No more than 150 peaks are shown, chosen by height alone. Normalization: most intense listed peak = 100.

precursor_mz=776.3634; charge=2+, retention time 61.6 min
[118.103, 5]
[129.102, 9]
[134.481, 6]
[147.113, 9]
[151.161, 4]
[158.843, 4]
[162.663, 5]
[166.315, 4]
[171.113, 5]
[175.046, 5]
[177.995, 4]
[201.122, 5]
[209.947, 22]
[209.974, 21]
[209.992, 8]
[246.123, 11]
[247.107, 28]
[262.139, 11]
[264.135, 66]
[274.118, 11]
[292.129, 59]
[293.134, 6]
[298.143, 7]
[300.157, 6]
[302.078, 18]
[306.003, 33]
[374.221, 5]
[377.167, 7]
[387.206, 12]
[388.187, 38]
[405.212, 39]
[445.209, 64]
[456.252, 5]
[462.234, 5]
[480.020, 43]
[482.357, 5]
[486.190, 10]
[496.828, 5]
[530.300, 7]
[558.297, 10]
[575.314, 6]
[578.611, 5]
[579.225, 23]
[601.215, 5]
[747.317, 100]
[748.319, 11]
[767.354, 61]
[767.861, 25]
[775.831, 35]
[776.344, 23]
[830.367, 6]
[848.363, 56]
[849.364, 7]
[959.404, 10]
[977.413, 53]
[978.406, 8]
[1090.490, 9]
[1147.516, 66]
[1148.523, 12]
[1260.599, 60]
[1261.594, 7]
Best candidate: QYLGLETPASDDDK
Probability correct: 99%
Alternative assignments: none
PTMs: none; Monoisotopic mass: 1550.7100 Da; Intensity explained: 71%; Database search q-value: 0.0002; Neutral mass: 1550.712 Da; Order taken from the database: Q1-Y2, P8-A9, S10-D11
Fragment ions: 129.10 [y(1)-H2O]; 147.11 [y(1)]; 171.11 [LG internal]; 262.14 [y(2)]; 264.14 [a(2)]; 274.12 [b(2)-H2O]; 292.13 [b(2)]; 293.13 [b(2) iso1]; 300.16 [GLE internal]; 377.17 [y(3)]; 387.21 [b(3)-H2O]; 388.19 [b(3)-NH3]; 405.21 [b(3)]; 445.21 [b(4)-NH3]; 462.23 [b(4)]; 558.30 [b(5)-NH3]; 575.31 [b(5)]; 579.23 [y(5)]; 747.32 [y(7)]; 748.32 [y(7) iso1]; 767.35 [precursor-H2O^2]; 767.86 [precursor-H2O^2 iso1]; 848.36 [y(8)]; 849.36 [y(8) iso1]; 959.40 [y(9)-H2O]; 977.41 [y(9)]; 1090.49 [y(10)]; 1147.52 [y(11)]; 1148.52 [y(11) iso1]; 1260.60 [y(12)]; 1261.59 [y(12) iso1]

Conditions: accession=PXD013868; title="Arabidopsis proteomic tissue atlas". Source species: Arabidopsis thaliana. Sample details: strain: Columbia-0; genotype: wild type. Cleaved with trypsin. Fragmentation by HCD; spectra measured on Q Exactive HF.